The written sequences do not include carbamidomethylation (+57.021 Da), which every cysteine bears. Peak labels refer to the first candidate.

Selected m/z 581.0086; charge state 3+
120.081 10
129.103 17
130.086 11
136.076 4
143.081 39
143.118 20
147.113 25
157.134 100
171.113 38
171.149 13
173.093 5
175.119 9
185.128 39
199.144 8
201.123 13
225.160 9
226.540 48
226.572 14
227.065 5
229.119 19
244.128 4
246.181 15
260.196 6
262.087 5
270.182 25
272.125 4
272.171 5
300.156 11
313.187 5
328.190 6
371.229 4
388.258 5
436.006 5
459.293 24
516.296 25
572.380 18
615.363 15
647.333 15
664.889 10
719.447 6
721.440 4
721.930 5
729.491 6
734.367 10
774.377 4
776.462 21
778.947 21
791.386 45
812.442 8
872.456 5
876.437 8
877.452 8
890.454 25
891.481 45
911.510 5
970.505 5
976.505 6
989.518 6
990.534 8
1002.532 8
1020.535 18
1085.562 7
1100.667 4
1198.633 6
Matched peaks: a2 at 157.134 | b2 at 185.128 | y1 at 147.113 | y14 2+ at 778.947 | y1-H2O at 129.103 | y2 at 246.181 | y11 2+ at 615.363 | b3 at 300.156 | y1-NH3 at 130.086 | y12 2+ at 664.889 | y7 at 729.491 | GTVI internal at 371.229 | y10 at 1100.667 | y13 2+ at 721.440
Candidate sequences:
1) AIDLVENEKGTVIIVK | 99%
Calculated mass: 1740.0033 Da | Matched intensity: 30% | Bonds covered: 8 of 15 | Order taken from the database: A1-I2, N7-K9, G10-I14
Apparently also in the isolation window: AAEDGFIAQLK, 2+, precursor 581.81. Ions: b2 at 143.081 | y2 at 260.196 | b3 at 272.125 | y3 at 388.258 | y4 at 459.293 | y5 at 572.380 | y6 at 719.447 | y7 at 776.462 | y9 at 1020.535

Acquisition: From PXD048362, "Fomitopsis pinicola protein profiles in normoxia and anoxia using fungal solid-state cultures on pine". Species: Fomitopsis pinicola. The protease used was trypsin. Instrument = Orbitrap Exploris 480.